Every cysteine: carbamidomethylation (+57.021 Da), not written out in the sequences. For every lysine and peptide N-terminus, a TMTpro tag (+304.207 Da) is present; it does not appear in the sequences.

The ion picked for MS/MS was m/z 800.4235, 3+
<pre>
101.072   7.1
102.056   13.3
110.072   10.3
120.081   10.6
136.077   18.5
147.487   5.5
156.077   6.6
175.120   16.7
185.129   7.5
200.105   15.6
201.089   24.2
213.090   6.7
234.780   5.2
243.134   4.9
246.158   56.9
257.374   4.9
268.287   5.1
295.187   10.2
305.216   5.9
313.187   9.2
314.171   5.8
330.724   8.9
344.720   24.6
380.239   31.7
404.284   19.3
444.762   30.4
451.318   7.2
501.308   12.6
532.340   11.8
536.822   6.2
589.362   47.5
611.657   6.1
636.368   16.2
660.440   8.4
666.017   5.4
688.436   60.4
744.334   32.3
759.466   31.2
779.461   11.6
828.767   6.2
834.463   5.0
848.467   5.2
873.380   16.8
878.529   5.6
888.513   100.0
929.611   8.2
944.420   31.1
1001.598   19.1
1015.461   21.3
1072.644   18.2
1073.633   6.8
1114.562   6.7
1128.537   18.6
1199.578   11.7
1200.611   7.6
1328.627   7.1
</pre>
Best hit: VQGVAELAQALAAEGYYDAR
ID confidence: very high, 99%
Runners-up: -
PTMs: only the fixed ones | Chemical formula: C100[13C]7H168N26[15N]2O34 | Calculated mass: 2398.2453 Da | Explained intensity: 69% | Bonds covered: 16 of 19 | Protein: Spectrin beta chain (Sptbn4, Q8VIE5) | Organism: Mus musculus | Stretches of unproven order: G15-D18
Fragment matches:
175.12 y(1)
246.16 y(2)
744.33 y(6)
873.38 y(7)
944.42 y(8)
1015.46 y(9)
1128.54 y(10)
1199.58 y(11)
404.28 b(1)
532.34 b(2)
589.36 b(3)
688.44 b(4)
759.47 b(5)
888.51 b(6)
1001.60 b(7)
1072.64 b(8)
660.44 a(4)
185.13 internal LA
200.11 internal AQ
201.09 internal AE
243.13 internal EL
313.19 internal LAQ
314.17 internal AEL
101.07 imm Q
102.06 imm E
136.08 imm Y
305.22 cleaved tag

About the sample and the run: The specimen is from Mus musculus. Sample conditions: material: medial prefrontal cortex. Proteins were proteolysed with trypsin. Instrument used: Orbitrap Fusion Lumos.